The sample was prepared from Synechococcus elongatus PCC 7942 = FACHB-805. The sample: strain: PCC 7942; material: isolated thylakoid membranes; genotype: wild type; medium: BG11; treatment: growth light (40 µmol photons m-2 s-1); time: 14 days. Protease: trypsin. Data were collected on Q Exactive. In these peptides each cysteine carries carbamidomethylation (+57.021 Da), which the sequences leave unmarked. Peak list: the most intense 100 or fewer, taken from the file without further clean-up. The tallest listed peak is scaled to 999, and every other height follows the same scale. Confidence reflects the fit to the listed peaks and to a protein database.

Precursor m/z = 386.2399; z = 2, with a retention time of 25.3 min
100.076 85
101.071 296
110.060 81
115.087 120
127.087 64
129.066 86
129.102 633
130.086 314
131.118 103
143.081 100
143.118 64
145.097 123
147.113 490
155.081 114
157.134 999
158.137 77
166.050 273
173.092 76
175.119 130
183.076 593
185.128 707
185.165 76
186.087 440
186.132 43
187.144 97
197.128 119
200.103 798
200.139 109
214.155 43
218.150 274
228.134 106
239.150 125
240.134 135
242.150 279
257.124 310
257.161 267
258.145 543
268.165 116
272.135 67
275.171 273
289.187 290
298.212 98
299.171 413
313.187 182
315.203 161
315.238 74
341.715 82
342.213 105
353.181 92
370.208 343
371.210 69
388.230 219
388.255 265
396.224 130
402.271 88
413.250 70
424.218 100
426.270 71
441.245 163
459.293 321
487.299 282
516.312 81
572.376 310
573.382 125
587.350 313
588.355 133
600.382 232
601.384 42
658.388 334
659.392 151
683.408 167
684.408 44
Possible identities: {"LAANLAAK": "very strong, 99%"}
Chemical formula: C34H62N10O10 | Calculated monoisotopic mass: 770.4650 Da | Error: +0.3 ppm | Explained intensity: 42% | Bond coverage: 7 of 7
Explained peaks:
129.102	y1-H2O
130.086	y1-NH3
147.113	y1
157.134	a2
158.137	a2 isotope
185.128	b2
186.132	b2 isotope
200.139	y2-H2O
218.150	y2
257.124	internal AAN
289.187	y3
299.171	internal ANL
342.213	a4
353.181	b4-NH3
370.208	b4
371.210	b4 isotope
402.271	y4
516.312	y5
587.350	y6
588.355	y6 isotope
658.388	y7
659.392	y7 isotope
Another precursor seems to contribute: AQLALQK/2 at m/z 386.24, with b2 200.103, y2 275.171, b3 313.187, y3 388.255, y4 459.293, y5 572.376